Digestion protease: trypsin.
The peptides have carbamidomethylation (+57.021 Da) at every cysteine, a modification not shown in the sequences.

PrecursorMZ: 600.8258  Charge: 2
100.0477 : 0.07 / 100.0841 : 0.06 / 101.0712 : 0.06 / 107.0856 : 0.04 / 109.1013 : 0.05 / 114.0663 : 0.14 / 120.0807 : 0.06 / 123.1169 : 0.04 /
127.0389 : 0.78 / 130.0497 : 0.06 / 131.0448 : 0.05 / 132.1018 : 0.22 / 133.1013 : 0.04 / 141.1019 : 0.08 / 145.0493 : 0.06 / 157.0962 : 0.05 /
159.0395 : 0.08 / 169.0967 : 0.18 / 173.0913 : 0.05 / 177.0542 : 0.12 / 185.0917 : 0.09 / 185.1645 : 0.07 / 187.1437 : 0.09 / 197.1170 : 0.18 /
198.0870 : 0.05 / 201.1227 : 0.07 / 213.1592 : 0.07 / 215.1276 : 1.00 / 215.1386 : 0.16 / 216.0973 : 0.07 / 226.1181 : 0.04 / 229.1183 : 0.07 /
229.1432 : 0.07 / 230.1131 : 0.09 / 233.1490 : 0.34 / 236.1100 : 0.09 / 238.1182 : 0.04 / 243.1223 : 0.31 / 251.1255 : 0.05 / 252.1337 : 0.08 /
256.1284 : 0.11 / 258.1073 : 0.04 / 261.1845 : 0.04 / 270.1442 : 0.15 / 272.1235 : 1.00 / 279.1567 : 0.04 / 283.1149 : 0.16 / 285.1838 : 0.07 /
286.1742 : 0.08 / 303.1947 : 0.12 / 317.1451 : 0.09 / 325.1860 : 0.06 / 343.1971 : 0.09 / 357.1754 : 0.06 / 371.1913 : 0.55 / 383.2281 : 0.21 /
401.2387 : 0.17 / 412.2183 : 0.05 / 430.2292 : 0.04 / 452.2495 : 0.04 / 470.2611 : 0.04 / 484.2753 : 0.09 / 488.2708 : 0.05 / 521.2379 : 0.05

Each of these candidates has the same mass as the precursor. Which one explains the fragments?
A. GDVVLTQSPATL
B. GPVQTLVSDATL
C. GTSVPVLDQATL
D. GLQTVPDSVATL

A, i.e. GDVVLTQSPATL. Number of matched b and y ions: 7 for A, 2 for B, 2 for C and 2 for D.

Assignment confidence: 0.99
Assignments:
101.07 imm(Q)
132.10 y1
215.14 y2-H2O
233.15 y2
238.12 internal-SPA-H2O
252.13 internal-PAT-H2O
256.13 internal-SPA
270.14 internal-PAT
272.12 b3
286.17 y3-H2O
317.15 internal-TQS
343.20 a4
357.18 internal-SPAT
371.19 b4
383.23 y4-H2O
401.24 y4
430.23 internal-LTQS
470.26 y5-H2O
484.28 b5
488.27 y5